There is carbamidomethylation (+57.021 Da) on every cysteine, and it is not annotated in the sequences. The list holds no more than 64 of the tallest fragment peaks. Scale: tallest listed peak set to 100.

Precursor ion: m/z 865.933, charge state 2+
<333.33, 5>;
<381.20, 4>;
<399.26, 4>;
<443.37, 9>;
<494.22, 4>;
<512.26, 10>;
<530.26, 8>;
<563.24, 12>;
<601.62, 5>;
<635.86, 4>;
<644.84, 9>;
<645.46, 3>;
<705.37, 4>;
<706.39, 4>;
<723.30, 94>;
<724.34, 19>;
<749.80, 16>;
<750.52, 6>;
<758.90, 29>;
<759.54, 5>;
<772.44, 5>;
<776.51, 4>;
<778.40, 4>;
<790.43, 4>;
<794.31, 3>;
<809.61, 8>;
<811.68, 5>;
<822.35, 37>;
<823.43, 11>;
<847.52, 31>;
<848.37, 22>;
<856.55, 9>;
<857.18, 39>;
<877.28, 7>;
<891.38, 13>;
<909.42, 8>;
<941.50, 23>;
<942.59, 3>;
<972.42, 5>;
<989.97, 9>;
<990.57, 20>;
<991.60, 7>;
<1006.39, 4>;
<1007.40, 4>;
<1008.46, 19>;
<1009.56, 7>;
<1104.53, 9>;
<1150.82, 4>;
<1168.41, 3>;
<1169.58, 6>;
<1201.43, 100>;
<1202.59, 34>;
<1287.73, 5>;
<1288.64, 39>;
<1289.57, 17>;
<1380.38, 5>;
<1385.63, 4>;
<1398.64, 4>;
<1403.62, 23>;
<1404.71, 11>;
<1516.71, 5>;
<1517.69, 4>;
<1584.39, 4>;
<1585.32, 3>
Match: ITIDSPYLVCTEGEK[+6.0201]
Chance of being right: 99%
Alternatives: none in contention
PTMs: a heavy SILAC label on K15 | Monoisotopic mass: 1729.8540 Da | Explained intensity: 47% | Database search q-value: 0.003 | Taxon: Saccharomyces cerevisiae
Fragment assignments: 443.37 is b4, 512.26 is b5-H2O, 530.26 is b5, 635.86 is y11-H2O 2+, 644.84 is y11 2+, 758.90 is y13 2+, 772.44 is b7-H2O, 790.43 is b7, 809.61 is y14 2+, 857.18 is precursor-H2O 2+, 941.50 is y8, 942.59 is y8 isotope, 1104.53 is y9, 1201.43 is y10, 1202.59 is y10 isotope, 1288.64 is y11, 1289.57 is y11 isotope, 1385.63 is y12-H2O, 1403.62 is y12, 1404.71 is y12 isotope, 1516.71 is y13, 1517.69 is y13 isotope

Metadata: This one is from Saccharomyces cerevisiae. Sample details: run type: fraction series; material: daughter cells; time: one synchronized cell cycle from virgin G1 cells; fraction: 3. Digest: trypsin. Spectra from LTQ Orbitrap. Low-resolution MS/MS; allow 0.5 m/z on fragment masses.